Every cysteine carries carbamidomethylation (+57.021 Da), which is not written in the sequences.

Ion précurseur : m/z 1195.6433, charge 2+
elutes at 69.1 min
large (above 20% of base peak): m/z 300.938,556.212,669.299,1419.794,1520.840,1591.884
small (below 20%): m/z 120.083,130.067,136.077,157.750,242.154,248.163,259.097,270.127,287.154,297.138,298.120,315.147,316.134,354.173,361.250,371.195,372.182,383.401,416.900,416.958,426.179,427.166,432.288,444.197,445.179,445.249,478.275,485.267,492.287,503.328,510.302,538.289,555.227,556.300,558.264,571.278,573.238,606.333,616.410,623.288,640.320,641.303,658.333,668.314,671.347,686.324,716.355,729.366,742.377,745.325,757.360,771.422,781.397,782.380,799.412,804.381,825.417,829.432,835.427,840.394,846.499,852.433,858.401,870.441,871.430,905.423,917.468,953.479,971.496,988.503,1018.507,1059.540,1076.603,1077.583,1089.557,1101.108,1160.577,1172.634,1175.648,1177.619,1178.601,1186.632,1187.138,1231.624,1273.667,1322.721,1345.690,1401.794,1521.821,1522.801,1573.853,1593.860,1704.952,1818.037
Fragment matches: 248.163 (y2) | 361.250 (y3) | 432.288 (y4) | 503.328 (y5) | 616.410 (y6) | 846.499 (y8) | 1076.603 (y10) | 1175.648 (y11) | 1322.721 (y12) | 1419.794 (y13) | 1520.840 (y14) | 1591.884 (y15) | 1704.952 (y16) | 1818.037 (y17) | 315.147 (b2) | 444.197 (b3) | 573.238 (b4) | 686.324 (b5) | 799.412 (b6) | 870.441 (b7) | 971.496 (b8) | 1401.794 (y13-H2O) | 1573.853 (y15-H2O) | 297.138 (b2-H2O) | 298.120 (b2-NH3) | 426.179 (b3-H2O) | 427.166 (b3-NH3) | 555.227 (b4-H2O) | 556.212 (b4-NH3) | 668.314 (b5-H2O) | 669.299 (b5-NH3) | 781.397 (b6-H2O) | 782.380 (b6-NH3) | 852.433 (b7-H2O) | 953.479 (b8-H2O) | 287.154 (a2) | 1186.632 (p-H2O(2+)) | 1187.138 (p-NH3(2+)) | 259.097 (EE internal) | 316.134 (WE internal) | 354.173 (EEL-H2O internal) | 372.182 (EEL internal) | 445.179 (WEE internal) | 445.249 (TPFV internal) | 485.267 (EELL internal) | 558.264 (WEEL internal) | 120.083 (immonium F)
Sequences that fit:
* QWEELLATPFVTETEIAAITK [0.99]
Modifications: none
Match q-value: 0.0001
Residues whose order the peaks leave open: Q1-W2, T12-E13, T14-E15, T20-K21

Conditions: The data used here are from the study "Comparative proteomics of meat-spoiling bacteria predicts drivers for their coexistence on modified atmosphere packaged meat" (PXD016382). Recorded for this sample: material: bacterial cells; medium: meat simulation medium; time: exponential growth phase. Digestion: trypsin. Recorded with HCD fragmentation (instrument: Q Exactive HF-X).